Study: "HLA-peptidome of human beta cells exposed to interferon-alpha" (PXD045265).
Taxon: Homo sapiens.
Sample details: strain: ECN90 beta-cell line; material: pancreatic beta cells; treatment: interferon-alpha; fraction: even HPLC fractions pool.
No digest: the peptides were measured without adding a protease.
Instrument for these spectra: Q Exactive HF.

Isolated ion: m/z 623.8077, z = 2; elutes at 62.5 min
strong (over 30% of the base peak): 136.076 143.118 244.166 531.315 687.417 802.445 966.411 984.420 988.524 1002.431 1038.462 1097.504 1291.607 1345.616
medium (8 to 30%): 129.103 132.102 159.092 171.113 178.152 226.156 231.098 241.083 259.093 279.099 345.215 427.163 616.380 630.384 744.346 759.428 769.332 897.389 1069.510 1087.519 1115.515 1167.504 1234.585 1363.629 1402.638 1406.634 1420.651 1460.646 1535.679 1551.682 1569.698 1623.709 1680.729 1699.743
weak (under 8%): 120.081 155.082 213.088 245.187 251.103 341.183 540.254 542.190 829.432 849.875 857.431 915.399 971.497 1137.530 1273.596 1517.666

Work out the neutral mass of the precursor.
1245.601 Da, obtained as 2 × (m/z − 1.00728).

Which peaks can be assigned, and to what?
132.10 -> y1 +I, 245.19 -> y2 +I, 616.38 -> y5 +RQS, 687.42 -> y6 +A, 802.45 -> y7 +D, 988.52 -> y8 +W, 259.09 -> b2 +EE, 915.40 -> b7, 1002.43 -> b8 +S, 1115.52 -> b9 +I, 971.50 -> y8-NH3, 241.08 -> b2-H2O, 427.16 -> b3-H2O, 542.19 -> b4-H2O, 769.33 -> b6-H2O, 897.39 -> b7-H2O, 984.42 -> b8-H2O, 1097.50 -> b9-H2O, 231.10 -> a2, 1087.52 -> a9, 159.09 -> immonium W

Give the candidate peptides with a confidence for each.
EEWDARQSII (99%)

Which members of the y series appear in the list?
y1, y2, y5, y6, y7 and y8.

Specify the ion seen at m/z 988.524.
You are looking at y8 at m/z 988.524, which corresponds to the last 8 residues (WDARQSII), charge 1+.